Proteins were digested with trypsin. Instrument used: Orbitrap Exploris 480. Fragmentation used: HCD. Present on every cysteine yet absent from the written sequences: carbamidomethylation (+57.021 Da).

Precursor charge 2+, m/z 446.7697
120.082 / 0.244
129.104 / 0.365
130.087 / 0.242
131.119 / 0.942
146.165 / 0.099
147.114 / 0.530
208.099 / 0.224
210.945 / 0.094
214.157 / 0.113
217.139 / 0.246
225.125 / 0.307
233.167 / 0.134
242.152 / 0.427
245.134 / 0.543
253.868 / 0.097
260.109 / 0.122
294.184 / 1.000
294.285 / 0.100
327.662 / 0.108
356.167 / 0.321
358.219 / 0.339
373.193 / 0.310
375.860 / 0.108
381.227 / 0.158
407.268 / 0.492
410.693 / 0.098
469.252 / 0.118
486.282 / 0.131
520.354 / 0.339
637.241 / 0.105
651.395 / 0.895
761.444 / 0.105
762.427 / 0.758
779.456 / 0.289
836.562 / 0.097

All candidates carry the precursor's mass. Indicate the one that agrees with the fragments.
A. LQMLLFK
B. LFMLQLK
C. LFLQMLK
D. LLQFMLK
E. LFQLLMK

Option A: LQMLLFK.

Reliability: 0.99
Peaks accounted for: 120.082 imm(F); 129.104 y1-H2O+; 130.087 y1-NH3+; 147.114 y1+; 214.157 a2+; 217.139 int. ML-CO; 225.125 b2-NH3+; 242.152 b2+; 245.134 int. ML; 260.109 int. QM; 294.184 y2+; 356.167 b3-NH3+; 358.219 int. MLL; 373.193 b3+; 407.268 y3+; 469.252 b4-NH3+; 486.282 b4+; 520.354 y4+; 651.395 y5+; 762.427 y6-NH3+; 779.456 y6+